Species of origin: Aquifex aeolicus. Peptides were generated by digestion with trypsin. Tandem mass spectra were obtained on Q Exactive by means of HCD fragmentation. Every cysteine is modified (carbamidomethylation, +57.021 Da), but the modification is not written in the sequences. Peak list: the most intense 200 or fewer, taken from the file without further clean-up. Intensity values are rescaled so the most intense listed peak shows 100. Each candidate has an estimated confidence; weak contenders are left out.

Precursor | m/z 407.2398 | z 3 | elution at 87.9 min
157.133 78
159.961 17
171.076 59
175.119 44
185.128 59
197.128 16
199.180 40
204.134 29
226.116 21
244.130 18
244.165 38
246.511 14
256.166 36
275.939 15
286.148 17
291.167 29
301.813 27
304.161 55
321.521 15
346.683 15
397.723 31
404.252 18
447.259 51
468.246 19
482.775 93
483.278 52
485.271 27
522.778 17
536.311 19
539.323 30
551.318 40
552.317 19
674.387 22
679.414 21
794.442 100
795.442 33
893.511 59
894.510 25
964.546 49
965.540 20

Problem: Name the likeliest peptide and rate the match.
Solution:
1. AALAVDKFLSGK, probability 99%

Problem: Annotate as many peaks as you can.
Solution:
204.13,y2
291.17,y3
404.25,y4
551.32,y5
679.41,y6
794.44,y7
397.72,y7^2
893.51,y8
447.26,y8^2
964.55,y9
482.78,y9^2
539.32,y10^2
256.17,b3
157.13,internal AL-CO
185.13,internal AL
244.13,internal DK
483.28,y9^2+i
552.32,y5+i
795.44,y7+i
894.51,y8+i

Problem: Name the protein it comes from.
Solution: Thioredoxin reductase (trxB, O66790), residues 305 to 316.

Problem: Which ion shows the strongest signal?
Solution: m/z 794.442 = y7; the last 7 residues (DKFLSGK), charge 1+.

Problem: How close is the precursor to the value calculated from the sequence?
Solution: That is an error of +0.3 ppm, since the calculated m/z is 407.2397.